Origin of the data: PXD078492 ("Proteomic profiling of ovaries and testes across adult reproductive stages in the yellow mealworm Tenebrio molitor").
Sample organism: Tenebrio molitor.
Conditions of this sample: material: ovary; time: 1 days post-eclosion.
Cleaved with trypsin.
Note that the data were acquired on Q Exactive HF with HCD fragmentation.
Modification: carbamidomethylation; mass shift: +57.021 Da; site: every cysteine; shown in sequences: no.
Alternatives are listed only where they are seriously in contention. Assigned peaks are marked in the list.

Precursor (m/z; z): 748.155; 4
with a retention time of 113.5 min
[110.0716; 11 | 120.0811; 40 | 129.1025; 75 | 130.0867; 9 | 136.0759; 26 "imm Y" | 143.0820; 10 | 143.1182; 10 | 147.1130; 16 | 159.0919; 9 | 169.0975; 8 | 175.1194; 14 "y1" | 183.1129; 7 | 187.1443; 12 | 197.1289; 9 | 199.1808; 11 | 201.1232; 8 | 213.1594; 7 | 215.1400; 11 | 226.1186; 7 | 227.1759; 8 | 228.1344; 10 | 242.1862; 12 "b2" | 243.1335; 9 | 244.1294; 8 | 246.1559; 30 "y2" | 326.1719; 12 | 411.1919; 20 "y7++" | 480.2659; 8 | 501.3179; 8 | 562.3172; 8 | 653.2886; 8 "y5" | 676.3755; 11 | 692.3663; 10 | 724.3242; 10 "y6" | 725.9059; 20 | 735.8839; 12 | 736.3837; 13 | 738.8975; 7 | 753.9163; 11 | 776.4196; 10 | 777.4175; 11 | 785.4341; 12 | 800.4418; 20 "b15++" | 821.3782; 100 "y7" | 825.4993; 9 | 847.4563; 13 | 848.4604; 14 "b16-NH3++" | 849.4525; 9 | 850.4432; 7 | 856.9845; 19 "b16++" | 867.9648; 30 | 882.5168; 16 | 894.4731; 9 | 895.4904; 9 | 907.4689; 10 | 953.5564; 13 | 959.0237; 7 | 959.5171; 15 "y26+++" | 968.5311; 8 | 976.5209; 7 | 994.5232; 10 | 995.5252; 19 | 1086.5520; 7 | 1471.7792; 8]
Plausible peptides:
* LKPGDLVGVNKDSYLILETLPAEYDAR - highly likely, 90%
Modifications: none | Elemental formula: C135H217N33O43 | Intensity explained: 31% | Backbone bonds with an ion: 9 of 26 | Protein: F-box only protein 11 (GEV33_013555, A0A8J6H8J4) | Organism: Tenebrio molitor | Order not fixed by the main ion series: P3-L15, L17-L20, E23-D25